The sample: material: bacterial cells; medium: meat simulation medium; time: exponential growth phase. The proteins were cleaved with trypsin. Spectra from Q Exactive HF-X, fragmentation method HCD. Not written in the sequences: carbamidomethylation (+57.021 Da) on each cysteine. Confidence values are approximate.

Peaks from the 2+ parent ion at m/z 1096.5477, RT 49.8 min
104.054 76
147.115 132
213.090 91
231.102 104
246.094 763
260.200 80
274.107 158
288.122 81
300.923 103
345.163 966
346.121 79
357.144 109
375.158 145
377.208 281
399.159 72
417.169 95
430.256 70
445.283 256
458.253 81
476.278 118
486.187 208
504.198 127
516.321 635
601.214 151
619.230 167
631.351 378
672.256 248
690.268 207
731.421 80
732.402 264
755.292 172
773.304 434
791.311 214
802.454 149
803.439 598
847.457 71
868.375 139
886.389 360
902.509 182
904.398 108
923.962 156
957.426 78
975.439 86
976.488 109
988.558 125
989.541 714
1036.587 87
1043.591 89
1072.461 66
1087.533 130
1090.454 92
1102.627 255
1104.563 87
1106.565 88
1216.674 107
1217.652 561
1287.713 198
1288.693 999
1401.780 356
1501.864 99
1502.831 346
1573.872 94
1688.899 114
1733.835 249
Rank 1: SGETEDATIADISVATN[Deamidated]AGQIK
Reliability: confident
Mods: deamidation on N17; Molecular formula: C90H150N24O39; Theoretical neutral mass: 2191.0492 Da; Precursor mass error: +14.4 ppm; Matched intensity: 66%; Bond coverage: 18 of 21; Source protein: Enolase (eno, A0AAW9JYH5); Location: 372-393; Organism: Carnobacterium maltaromaticum; Precursor neutral mass: 2191.081 Da; Residues whose order the peaks leave open: S1-E3, G19-Q20
What each peak is: {"y1": 147.12, "y2": 260.20, "y4": 445.28, "y5": 516.32, "y6": 631.35, "y7": 732.40, "y8": 803.44, "y9": 902.51, "y10": 989.54, "y11": 1102.63, "y12": 1217.65, "y13": 1288.69, "y14": 1401.78, "y15": 1502.83, "y16": 1573.87, "y17": 1688.90, "b3": 274.11, "b4": 375.16, "b5": 504.20, "b6": 619.23, "b7": 690.27, "b8": 791.31, "b9": 904.40, "b10": 975.44, "b4-H2O": 357.14, "b5-H2O": 486.19, "b6-H2O": 601.21, "b7-H2O": 672.26, "b8-H2O": 773.30, "b9-H2O": 886.39, "b10-H2O": 957.43, "b11-H2O": 1072.46, "prec-H2O^2+": 1087.53, "ET-H2O internal": 213.09, "ET internal": 231.10, "GET internal": 288.12, "GETE internal": 417.17}